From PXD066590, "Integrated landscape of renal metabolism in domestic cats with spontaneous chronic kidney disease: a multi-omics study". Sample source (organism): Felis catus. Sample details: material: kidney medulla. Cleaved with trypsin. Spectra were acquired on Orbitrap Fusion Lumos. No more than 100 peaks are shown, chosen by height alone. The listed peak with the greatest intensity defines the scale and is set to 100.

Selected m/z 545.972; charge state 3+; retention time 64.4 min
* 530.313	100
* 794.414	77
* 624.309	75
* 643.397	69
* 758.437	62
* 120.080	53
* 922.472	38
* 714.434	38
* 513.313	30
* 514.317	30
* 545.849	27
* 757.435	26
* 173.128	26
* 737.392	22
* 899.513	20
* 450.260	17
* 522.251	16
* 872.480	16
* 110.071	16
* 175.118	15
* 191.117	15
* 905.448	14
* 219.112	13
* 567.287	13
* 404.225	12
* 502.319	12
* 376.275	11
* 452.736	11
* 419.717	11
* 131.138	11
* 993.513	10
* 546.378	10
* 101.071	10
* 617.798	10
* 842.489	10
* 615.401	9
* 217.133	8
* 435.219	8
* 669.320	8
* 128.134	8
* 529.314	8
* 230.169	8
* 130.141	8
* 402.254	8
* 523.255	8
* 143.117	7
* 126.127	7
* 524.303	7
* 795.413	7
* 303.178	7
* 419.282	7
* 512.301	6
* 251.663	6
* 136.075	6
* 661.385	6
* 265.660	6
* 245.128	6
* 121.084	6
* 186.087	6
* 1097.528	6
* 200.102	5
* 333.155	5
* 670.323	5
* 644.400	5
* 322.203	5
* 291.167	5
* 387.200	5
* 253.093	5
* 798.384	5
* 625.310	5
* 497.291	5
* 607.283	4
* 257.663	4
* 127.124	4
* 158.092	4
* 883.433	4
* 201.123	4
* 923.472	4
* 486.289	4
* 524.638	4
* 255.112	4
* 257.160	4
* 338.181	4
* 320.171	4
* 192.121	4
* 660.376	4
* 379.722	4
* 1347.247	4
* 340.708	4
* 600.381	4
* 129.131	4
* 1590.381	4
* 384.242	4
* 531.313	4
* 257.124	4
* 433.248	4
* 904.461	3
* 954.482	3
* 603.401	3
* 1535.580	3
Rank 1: [+229.1629]-ATQLAQGLGYTGAR [confident]
Modifications: a TMT 6/10/11-plex tag on the N-terminus
Molecular formula: C68[13C]4H119N20[15N]O22
Calculated mass: 1634.8943 Da
Matched intensity: 54%
Source protein: Rhodanese domain-containing protein (TSTD1, A0ABI7YFH6)
Position in protein: 95-108
Species: Felis catus
Residues the ladder does not order: A1-T2, G12-A13
Interpreted peaks:
* 101.071 = immonium Q
* 126.127 = reporter ion
* 127.124 = reporter ion
* 128.134 = reporter ion
* 129.131 = reporter ion
* 130.141 = reporter ion
* 131.138 = reporter ion
* 136.075 = immonium Y
* 158.092 = y1-NH3
* 175.118 = y1
* 186.087 = internal QG
* 200.102 = internal AQ
* 230.169 = intact tag
* 257.124 = internal AQG
* 303.178 = y3
* 384.242 = b2-H2O
* 387.200 = y4-NH3
* 402.254 = b2
* 404.225 = y4
* 452.736 = y9-H2O^2+
* 502.319 = a3
* 512.301 = b3-H2O
* 530.313 = b3
* 531.313 = b3 isotope
* 567.287 = y5
* 607.283 = y6-NH3
* 615.401 = a4
* 624.309 = y6
* 625.310 = y6 isotope
* 643.397 = b4
* 644.400 = b4 isotope
* 714.434 = b5
* 737.392 = y7
* 794.414 = y8
* 795.413 = y8 isotope
* 842.489 = b6
* 899.513 = b7
* 904.461 = y9-H2O
* 905.448 = y9-NH3
* 922.472 = y9
* 923.472 = y9 isotope
* 993.513 = y10